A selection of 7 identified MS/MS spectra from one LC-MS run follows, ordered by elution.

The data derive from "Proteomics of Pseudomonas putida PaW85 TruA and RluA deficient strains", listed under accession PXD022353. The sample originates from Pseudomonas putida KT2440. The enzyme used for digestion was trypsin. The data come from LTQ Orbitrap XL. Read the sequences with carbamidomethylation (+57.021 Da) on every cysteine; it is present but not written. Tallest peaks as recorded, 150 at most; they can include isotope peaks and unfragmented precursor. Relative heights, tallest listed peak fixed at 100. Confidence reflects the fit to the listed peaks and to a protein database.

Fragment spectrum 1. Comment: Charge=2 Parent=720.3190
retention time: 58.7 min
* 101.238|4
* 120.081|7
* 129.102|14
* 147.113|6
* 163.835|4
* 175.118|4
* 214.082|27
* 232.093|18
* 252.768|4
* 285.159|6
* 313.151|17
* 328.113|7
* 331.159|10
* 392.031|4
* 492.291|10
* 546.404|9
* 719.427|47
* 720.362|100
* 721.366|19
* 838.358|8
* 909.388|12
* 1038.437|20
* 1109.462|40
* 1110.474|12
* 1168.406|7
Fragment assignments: 147.113 -> y1, 838.358 -> y7, 909.388 -> y8, 1038.437 -> y9, 1109.462 -> y10, 232.093 -> b3, 331.159 -> b4, 129.102 -> y1-H2O, 214.082 -> b3-H2O, 313.151 -> b4-H2O, 1110.474 -> y10 iso1
Peptide matches:
1) SGSVAEADM(ox)ATQEK, very likely
Monoisotopic mass: 1438.6246 Da
Share of listed intensity explained: 44%
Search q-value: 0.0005
Order not fixed by the main ion series: S1-S3, D8-E13

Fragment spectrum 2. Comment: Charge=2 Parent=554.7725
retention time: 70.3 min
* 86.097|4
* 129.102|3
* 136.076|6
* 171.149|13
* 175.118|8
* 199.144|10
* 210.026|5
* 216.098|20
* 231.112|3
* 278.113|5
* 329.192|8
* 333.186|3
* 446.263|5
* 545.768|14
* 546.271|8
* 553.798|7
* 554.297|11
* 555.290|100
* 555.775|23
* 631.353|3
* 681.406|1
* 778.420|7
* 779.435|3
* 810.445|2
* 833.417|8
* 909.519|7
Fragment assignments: 175.118 -> y1, 333.186 -> y3, 446.263 -> y4, 631.353 -> y6, 833.417 -> y8, 545.768 -> precursor-H2O^2, 86.097 -> Imm-L/I, 546.271 -> precursor-H2O^2 iso1
Peptide matches:
1) QFSDGQLGTR, near certain
Monoisotopic mass: 1107.5309 Da
Share of listed intensity explained: 18%
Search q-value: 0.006
Order not fixed by the main ion series: Q1-F2, S3-D4, G5-Q6, G8-T9

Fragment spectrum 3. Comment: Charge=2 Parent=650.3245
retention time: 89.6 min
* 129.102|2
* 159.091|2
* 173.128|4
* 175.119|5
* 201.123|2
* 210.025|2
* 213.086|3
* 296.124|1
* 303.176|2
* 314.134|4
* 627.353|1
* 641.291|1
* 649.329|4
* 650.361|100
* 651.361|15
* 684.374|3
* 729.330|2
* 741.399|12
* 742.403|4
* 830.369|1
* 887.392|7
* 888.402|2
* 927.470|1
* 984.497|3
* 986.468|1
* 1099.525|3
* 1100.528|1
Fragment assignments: 175.119 -> y1, 303.176 -> y2, 627.353 -> y5, 684.374 -> y6, 741.399 -> y7, 927.470 -> y8, 984.497 -> y9, 1099.525 -> y10, 201.123 -> b2, 173.128 -> a2, 159.091 -> Imm-W, 742.403 -> y7 iso1, 1100.528 -> y10 iso1
Peptide matches:
1) VTDGWGGPQVQR, near certain
Monoisotopic mass: 1298.6367 Da
Share of listed intensity explained: 23%
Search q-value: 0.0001
Order not fixed by the main ion series: V1-T2, P8-V10

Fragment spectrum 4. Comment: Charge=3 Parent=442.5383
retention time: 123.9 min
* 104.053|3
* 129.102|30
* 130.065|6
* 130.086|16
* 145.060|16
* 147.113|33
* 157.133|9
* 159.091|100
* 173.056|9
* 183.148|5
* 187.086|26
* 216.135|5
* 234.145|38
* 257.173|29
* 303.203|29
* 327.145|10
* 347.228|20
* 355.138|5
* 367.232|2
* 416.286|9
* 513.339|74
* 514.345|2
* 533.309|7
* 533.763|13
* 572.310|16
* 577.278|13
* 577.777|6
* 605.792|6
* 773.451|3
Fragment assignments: 147.113 -> y1, 234.145 -> y2, 347.228 -> y3, 533.309 -> y4, 533.763 -> y8^2, 577.278 -> y9^2, 605.792 -> y10^2, 173.056 -> b2, 129.102 -> y1-H2O, 130.086 -> y1-NH3, 216.135 -> y2-H2O, 145.060 -> a2, 104.053 -> Imm-M, 159.091 -> Imm-W, 577.777 -> y9^2 iso1
Peptide matches:
1) DGSMRDMWLSK, near certain
Monoisotopic mass: 1324.5904 Da
Share of listed intensity explained: 58%
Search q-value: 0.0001
Order not fixed by the main ion series: M4-M7

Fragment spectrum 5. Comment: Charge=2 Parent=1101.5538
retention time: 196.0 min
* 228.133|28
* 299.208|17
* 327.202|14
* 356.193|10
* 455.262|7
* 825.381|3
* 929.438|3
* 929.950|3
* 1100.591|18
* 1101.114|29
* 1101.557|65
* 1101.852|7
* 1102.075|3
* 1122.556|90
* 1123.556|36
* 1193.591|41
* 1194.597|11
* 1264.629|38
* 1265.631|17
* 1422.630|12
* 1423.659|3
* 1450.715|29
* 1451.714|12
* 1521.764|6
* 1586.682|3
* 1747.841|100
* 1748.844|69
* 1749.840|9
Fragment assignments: 825.381 -> y7, 1122.556 -> y10, 1193.591 -> y11, 1264.629 -> y12, 1450.715 -> y13, 1521.764 -> y14, 1747.841 -> y16, 228.133 -> b3, 327.202 -> b4, 455.262 -> b5, 929.438 -> y17-H2O^2, 299.208 -> a4, 1101.557 -> precursor^2, 356.193 -> int. AGVQ, 1123.556 -> y10 iso1, 1194.597 -> y11 iso1, 1265.631 -> y12 iso1, 1451.714 -> y13 iso1, 1748.844 -> y16 iso1, 1749.840 -> y16 iso2
Peptide matches:
1) VAGVQPEAWAAPLSGPEFGYR, very likely
Monoisotopic mass: 2201.0906 Da
Share of listed intensity explained: 89%
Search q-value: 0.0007
Order not fixed by the main ion series: V1-G3, P6-E7, P12-S14, G15-R21

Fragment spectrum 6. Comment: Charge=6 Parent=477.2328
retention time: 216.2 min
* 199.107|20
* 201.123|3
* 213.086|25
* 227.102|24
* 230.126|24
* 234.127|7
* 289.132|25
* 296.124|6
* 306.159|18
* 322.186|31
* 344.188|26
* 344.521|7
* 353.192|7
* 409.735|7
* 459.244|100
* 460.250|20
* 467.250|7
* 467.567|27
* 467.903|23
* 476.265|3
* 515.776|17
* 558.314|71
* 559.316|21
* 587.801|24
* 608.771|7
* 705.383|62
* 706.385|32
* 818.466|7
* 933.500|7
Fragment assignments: 322.186 -> y2, 459.244 -> y3, 230.126 -> y3^2, 558.314 -> y4, 705.383 -> y5, 353.192 -> y5^2, 818.466 -> y6, 409.735 -> y6^2, 933.500 -> y7, 467.250 -> y7^2, 515.776 -> y8^2, 344.188 -> y8^3, 587.801 -> y10^2, 467.567 -> y12^3, 306.159 -> a2, 199.107 -> int. TP, 213.086 -> int. PD, 227.102 -> int. PE, 344.521 -> y8^3 iso1, 460.250 -> y3 iso1, 467.903 -> y12^3 iso1, 559.316 -> y4 iso1, 706.385 -> y5 iso1
Peptide matches:
1) WFNDEKGYGFITPESGPDLFVHFR, very likely
Monoisotopic mass: 2857.3500 Da
Share of listed intensity explained: 92%
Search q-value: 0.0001
Order not fixed by the main ion series: W1-T12, P13-E14, S15-G16, F23-R24

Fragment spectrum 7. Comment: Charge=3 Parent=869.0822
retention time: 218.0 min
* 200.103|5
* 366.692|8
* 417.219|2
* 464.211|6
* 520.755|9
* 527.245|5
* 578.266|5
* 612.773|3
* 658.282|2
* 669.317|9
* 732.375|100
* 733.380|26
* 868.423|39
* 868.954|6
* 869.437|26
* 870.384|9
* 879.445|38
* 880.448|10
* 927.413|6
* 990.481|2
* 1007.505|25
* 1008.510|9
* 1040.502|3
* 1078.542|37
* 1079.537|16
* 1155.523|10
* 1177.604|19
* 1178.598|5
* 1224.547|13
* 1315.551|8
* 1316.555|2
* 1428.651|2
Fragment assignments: 417.219 -> y4, 732.375 -> y7, 366.692 -> y7^2, 879.445 -> y8, 1007.505 -> y9, 1078.542 -> y10, 1177.604 -> y11, 527.245 -> b5, 927.413 -> b9, 1040.502 -> b10, 1155.523 -> b11, 1315.551 -> b12, 1428.651 -> b13, 990.481 -> y9-NH3, 200.103 -> int. QA, 733.380 -> y7 iso1, 880.448 -> y8 iso1, 1008.510 -> y9 iso1, 1079.537 -> y10 iso1, 1178.598 -> y11 iso1, 1316.555 -> b12 iso1
Peptide matches:
1) TPEQASQQGLDCIVAQFPFAANGR, very likely
Monoisotopic mass: 2604.2391 Da
Share of listed intensity explained: 73%
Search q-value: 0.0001
Order not fixed by the main ion series: T1-A5, S6-G9, P18-A20, A21-R24